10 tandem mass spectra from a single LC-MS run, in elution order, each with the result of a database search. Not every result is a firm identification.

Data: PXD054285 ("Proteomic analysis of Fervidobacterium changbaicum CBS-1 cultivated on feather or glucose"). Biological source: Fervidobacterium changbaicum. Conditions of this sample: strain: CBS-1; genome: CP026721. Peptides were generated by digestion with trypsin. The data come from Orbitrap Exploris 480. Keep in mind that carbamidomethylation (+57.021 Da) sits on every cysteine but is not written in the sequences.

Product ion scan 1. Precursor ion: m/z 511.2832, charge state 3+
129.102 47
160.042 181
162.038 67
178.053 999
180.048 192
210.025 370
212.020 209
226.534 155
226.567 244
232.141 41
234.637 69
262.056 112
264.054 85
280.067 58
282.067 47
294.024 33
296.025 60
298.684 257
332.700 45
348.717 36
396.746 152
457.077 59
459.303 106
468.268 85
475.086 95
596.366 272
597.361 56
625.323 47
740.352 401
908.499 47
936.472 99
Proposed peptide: RPEEIDPVHVGRK
P(correct): 0.90
Measured neutral mass: 1530.828 Da
Assigned peaks: 459.303 [y4]; 596.366 [y5]; 298.684 [y5++]; 396.746 [y7++]; 625.323 [b5]; 740.352 [b6]; 936.472 [b8]; 129.102 [y1-H2O]

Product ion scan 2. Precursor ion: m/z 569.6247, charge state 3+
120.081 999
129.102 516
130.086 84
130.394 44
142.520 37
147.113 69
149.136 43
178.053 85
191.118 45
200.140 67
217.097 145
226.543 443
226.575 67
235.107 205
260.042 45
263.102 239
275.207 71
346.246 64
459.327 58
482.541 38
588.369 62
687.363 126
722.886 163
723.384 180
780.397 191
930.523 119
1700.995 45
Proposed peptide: FDAGEEKNDLELAKK
P(correct): 0.99
Measured neutral mass: 1705.852 Da
Assigned peaks: 147.113 [y1]; 275.207 [y2]; 346.246 [y3]; 459.327 [y4]; 588.369 [y5]; 930.523 [y8]; 687.363 [y12++]; 722.886 [y13++]; 780.397 [y14++]; 263.102 [b2]; 129.102 [y1-H2O]; 130.086 [y1-NH3]; 235.107 [a2]; 200.140 [internal-AK]; 120.081 [F immonium]; 723.384 [y13++ M+1]

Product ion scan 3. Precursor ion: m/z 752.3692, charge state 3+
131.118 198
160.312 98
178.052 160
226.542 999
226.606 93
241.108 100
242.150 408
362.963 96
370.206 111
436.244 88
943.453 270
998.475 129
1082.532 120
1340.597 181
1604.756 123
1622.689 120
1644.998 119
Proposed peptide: LQQPSVYVCVGTGCTASGSRK
P(correct): 0.60
Measured neutral mass: 2254.086 Da
Assigned peaks: 1340.597 [y13]; 943.453 [y18++]; 242.150 [b2]; 370.206 [b3]; 998.475 [y19-H2O++]

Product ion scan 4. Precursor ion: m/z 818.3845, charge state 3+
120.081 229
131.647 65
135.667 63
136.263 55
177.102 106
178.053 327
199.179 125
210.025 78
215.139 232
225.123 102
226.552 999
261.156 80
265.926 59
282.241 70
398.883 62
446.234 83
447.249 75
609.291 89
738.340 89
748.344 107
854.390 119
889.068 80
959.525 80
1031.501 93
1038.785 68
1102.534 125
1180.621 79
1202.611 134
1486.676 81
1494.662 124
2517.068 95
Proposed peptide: ELGFEAVNVDNYAGHVEYGQGGK
P(correct): 0.90
Measured neutral mass: 2452.132 Da
Assigned peaks: 261.156 [y3]; 446.234 [y5]; 609.291 [y6]; 738.340 [y7]; 1031.501 [y10]; 1102.534 [y11]; 1494.662 [y14]; 854.390 [y16++]; 225.123 [b2-H2O]; 215.139 [a2]; 120.081 [F immonium]

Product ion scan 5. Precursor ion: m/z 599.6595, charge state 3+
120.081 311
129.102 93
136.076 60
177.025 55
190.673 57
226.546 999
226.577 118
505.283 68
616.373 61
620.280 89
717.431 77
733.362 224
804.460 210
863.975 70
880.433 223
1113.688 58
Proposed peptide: NRYDAIFISTGLTLGR
P(correct): 0.90
Measured neutral mass: 1795.957 Da
Assigned peaks: 616.373 [y6]; 717.431 [y7]; 804.460 [y8]; 620.280 [b5]; 733.362 [b6]; 880.433 [b7]; 120.081 [F immonium]; 136.076 [Y immonium]

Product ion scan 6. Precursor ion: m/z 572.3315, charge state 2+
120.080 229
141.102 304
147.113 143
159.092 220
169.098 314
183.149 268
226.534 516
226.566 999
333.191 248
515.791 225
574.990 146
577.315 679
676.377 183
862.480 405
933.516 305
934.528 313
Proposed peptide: LPASVVPFWK
P(correct): 0.99
Measured neutral mass: 1142.648 Da
Assigned peaks: 147.113 [y1]; 333.191 [y2]; 577.315 [y4]; 676.377 [y5]; 862.480 [y7]; 933.516 [y8]; 515.791 [y9++]; 183.149 [a2]; 141.102 [internal-PA-CO]; 169.098 [internal-PA]; 120.080 [F immonium]; 159.092 [W immonium]; 934.528 [y8 M+1]

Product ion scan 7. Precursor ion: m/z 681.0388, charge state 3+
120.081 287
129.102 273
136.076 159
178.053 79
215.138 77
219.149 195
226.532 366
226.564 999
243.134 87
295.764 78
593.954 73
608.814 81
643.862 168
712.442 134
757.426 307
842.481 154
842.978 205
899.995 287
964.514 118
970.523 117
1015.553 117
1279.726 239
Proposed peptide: LEDGINLAGTLGSIGEIGRR
P(correct): 0.90
Measured neutral mass: 2040.095 Da
Assigned peaks: 643.862 [y13++]; 757.426 [y15++]; 842.481 [y17++]; 899.995 [y18++]; 964.514 [y19++]; 243.134 [b2]; 215.138 [a2]; 842.978 [y17++ M+1]

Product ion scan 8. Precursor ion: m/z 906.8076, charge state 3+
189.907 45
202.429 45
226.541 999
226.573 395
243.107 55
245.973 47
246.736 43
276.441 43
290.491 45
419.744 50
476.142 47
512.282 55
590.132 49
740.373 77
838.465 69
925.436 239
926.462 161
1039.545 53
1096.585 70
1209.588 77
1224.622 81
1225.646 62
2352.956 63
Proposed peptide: NQGVIINVSSVVGLEGNIGQANYSASK
P(correct): 0.60
Measured neutral mass: 2717.401 Da
Assigned peaks: 925.436 [y9]; 1209.588 [y12]; 243.107 [b2]; 512.282 [b5]; 838.465 [b8]

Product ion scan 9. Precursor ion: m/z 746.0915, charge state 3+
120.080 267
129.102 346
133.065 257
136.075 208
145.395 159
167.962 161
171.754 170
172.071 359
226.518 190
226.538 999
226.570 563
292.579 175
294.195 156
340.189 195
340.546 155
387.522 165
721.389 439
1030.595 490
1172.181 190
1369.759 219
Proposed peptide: GNVGIAEILPEIPVIPADYKK
P(correct): 0.60
Measured neutral mass: 2235.253 Da
Assigned peaks: 721.389 [y6]; 1030.595 [y9]; 1369.759 [y12]; 172.071 [b2]; 129.102 [y1-H2O]; 340.189 [internal-LPE]; 136.075 [Y immonium]

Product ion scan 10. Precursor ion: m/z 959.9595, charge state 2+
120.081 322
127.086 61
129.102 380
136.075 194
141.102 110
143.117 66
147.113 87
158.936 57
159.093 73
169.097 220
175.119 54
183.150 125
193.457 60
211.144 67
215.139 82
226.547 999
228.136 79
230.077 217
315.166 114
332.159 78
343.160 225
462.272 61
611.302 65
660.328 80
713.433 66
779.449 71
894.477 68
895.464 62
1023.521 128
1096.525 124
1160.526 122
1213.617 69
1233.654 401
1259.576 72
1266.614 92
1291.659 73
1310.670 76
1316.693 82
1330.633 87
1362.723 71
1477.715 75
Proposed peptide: DGGIVFAVGFM[+15.9949]MTDALMK
P(correct): 0.45
Other contenders: DGGIVFAVGFMM[+15.9949]TDALMK 0.45
These differ only in where the modification sits.
Measured neutral mass: 1917.904 Da
Assigned peaks for the leading candidate: 147.113 [y1]; 462.272 [y4]; 1160.526 [y10]; 1259.576 [y11]; 1330.633 [y12]; 1477.715 [y13]; 230.077 [b3]; 343.160 [b4]; 660.328 [b7]; 129.102 [y1-H2O]; 1266.614 [y12-CH4SO]; 315.166 [a4]; 228.136 [internal-GGI]; 120.081 [F immonium]